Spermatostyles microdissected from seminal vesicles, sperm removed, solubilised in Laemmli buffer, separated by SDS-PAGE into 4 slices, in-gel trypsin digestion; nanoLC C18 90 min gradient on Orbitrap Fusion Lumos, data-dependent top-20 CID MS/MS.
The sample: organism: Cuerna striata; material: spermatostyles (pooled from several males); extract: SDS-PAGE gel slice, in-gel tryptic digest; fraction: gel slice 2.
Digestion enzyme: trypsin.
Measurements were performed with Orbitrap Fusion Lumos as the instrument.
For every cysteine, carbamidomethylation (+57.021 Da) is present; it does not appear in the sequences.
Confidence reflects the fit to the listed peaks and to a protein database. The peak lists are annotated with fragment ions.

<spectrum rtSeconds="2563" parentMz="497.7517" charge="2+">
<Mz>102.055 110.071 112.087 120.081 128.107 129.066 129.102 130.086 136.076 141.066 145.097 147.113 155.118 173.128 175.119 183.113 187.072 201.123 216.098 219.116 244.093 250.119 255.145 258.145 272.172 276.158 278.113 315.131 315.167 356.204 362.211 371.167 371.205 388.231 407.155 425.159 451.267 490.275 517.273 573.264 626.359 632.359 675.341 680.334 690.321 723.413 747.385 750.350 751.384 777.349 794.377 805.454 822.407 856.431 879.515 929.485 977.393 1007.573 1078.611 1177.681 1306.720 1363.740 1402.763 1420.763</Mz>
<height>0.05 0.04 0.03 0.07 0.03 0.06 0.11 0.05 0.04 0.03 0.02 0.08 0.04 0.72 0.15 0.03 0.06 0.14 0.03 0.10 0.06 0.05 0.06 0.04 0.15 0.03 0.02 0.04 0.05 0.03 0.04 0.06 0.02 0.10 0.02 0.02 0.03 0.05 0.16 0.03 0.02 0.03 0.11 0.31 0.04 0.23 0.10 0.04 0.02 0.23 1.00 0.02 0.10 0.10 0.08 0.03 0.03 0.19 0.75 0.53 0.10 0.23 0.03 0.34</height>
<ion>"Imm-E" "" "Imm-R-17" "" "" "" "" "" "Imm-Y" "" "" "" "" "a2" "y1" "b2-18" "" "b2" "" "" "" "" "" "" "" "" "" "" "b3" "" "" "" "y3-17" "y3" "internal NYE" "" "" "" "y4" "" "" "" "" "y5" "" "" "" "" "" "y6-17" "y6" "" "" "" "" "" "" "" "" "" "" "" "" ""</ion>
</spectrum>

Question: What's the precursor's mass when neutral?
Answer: 993.489 Da = 2 × (m/z − 1.00728).

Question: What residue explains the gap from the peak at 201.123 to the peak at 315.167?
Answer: The spacing comes out at 114.044. That corresponds to asparagine (N), residue mass 114.043.

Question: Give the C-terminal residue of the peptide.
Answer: The residue is arginine (R).

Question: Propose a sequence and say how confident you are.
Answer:
1. SINYENVR, 99%

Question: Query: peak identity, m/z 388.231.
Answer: The ion y3 gives the peak at m/z 388.231; it corresponds to the last 3 residues (NVR), charge 1+.